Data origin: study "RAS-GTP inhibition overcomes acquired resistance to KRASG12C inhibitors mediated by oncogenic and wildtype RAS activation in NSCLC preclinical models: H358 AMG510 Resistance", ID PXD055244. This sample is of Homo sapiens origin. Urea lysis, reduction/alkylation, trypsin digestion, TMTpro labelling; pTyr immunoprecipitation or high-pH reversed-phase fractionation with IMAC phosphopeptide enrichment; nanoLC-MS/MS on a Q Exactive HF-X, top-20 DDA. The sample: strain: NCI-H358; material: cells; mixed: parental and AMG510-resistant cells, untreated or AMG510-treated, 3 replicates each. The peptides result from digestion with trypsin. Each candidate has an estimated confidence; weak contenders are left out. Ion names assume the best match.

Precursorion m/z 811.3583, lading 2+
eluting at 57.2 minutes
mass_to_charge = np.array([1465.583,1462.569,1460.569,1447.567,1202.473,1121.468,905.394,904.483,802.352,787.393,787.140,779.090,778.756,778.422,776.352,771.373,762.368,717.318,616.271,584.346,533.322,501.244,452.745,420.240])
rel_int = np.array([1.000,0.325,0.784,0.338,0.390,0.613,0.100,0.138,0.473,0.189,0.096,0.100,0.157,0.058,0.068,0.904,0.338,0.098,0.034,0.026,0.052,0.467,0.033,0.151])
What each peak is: 501.244 is y3+ +YYR, 616.271 is y4+ +D, 717.318 is y5+ +T, 1202.473 is y8+ +IY[+79.9663]E, 420.240 is b1+ +[+304.2071]-D, 533.322 is b2+ +I, 776.352 is b3+ +Y[+79.9663], 905.394 is b4+ +E, 1121.468 is b6+ +TD, 762.368 is p-H3PO4++, 802.352 is p-H2O++
Candidates: {"[+304.2071]-DIY[+79.9663]ETDYYR": 0.99}
Calculated monoisotopic mass: 1620.7034 Da | Bond coverage: 6 of 8 | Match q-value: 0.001 | Precursor neutral mass: 1620.702 Da | Order not fixed by the main ion series: Y7-R9